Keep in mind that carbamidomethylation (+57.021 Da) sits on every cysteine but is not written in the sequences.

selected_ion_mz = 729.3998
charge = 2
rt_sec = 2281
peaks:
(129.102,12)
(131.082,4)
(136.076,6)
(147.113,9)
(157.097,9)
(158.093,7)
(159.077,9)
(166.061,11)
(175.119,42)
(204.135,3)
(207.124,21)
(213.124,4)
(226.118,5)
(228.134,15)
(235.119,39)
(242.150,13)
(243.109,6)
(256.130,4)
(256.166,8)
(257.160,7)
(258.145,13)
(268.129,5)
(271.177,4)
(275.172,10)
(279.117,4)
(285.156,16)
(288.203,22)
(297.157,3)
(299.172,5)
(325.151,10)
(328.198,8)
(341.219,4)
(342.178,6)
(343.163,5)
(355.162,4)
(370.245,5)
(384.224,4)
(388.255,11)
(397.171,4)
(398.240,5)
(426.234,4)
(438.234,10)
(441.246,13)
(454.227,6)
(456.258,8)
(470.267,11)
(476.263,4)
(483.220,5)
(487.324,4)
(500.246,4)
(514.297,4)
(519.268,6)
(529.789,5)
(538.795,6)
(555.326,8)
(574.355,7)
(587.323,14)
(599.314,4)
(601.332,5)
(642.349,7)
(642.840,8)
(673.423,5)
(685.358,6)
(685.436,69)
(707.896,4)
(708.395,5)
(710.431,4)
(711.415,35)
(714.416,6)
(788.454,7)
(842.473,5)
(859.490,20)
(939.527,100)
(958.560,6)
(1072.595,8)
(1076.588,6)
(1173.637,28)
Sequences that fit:
* [Carbamyl]-LQPHPQLSPEIR (0.99)
Mods: carbamylation on the N-terminus
Monoisotopic mass: 1456.7787 Da
Precursor mass error: +4.4 ppm
Explained intensity: 40%
Source protein: Bystin (BYSL, Q13895)
Location: 407-418
Protein's organism: Homo sapiens
Observed mass: 1456.785 Da
Peak labels: 175.119 is y1, 288.203 is y2, 514.297 is y4, 601.332 is y5, 714.416 is y6, 842.473 is y7, 939.527 is y8, 470.267 is y8²⁺, 1076.588 is y9, 538.795 is y9²⁺, 1173.637 is y10, 587.323 is y10²⁺, 157.097 is b1, 285.156 is b2, 519.268 is b4, 158.093 is y1-NH3, 271.177 is y2-NH3, 529.789 is y9-H2O²⁺, 642.840 is y11-NH3²⁺, 268.129 is b2-NH3, 129.102 is a1, 257.160 is a2, 426.234 is int. PQLS, 476.263 is int. HPQL

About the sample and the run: The analysed material came from Homo sapiens. Sample conditions: clinical group: histologically normal; time: adult; material: monocytes; extract: basic reversed-phase peptide fractionation; method: basic reversed-phase fractionation, LTQ Orbitrap Elite; fraction: 08. Proteolysis: trypsin. Fragmentation was done with HCD.